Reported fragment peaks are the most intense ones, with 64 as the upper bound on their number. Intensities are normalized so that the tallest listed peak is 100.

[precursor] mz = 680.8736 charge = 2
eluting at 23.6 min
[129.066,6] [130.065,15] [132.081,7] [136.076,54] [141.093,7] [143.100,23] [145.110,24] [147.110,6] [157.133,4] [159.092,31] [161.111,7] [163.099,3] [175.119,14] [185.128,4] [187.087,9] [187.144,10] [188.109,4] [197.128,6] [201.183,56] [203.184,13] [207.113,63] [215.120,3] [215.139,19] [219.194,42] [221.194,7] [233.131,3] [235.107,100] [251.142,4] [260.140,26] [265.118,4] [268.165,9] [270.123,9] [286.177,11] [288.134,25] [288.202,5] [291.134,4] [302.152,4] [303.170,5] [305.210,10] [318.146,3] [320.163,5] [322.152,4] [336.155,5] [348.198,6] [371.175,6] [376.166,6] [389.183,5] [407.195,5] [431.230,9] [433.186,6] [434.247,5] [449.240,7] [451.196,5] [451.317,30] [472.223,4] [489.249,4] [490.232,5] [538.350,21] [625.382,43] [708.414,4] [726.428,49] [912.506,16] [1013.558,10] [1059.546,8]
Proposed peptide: YAITWTSSK[iTRAQ8plex] (99%)
Modifications: an iTRAQ 8-plex tag on K9; Chemical formula: C56[13C]7H97N14[15N]O18; Calculated mass: 1359.7341 Da; Mass error: -1.1 ppm; Intensity explained: 62%; Backbone bonds with an ion: 7 of 8; Protein match: Photosystem I reaction center subunit II (psaD, B0JH00); Residues: 28-36; Precursor neutral mass: 1359.733 Da
Annotated peaks: Imm-Y = 136.076 | internal AI-CO = 157.133 | Imm-W = 159.092 | internal AI = 185.128 | internal IT-CO = 187.144 | internal IT-H2O = 197.128 | a2 = 207.113 | internal IT = 215.139 | b2 = 235.107 | internal TW-CO = 260.140 | internal AIT-H2O = 268.165 | internal TW-H2O = 270.123 | internal AIT = 286.177 | internal TW = 288.134 | intact tag = 305.210 | internal TWT = 389.183 | b4-H2O = 431.230 | b4 = 449.240 | y1 = 451.317 | y2 = 538.350 | y3 = 625.382 | y4-H2O = 708.414 | y4 = 726.428 | y5 = 912.506 | y6 = 1013.558

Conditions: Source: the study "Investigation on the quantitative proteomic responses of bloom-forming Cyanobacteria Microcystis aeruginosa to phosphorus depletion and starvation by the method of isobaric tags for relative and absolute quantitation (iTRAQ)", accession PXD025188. Sample organism: Microcystis aeruginosa. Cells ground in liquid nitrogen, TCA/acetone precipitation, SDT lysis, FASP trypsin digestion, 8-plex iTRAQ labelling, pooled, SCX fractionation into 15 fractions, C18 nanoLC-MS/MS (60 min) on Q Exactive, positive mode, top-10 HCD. The proteins had been digested by trypsin. The instrument in this experiment was Q Exactive HF; ions were fragmented by HCD.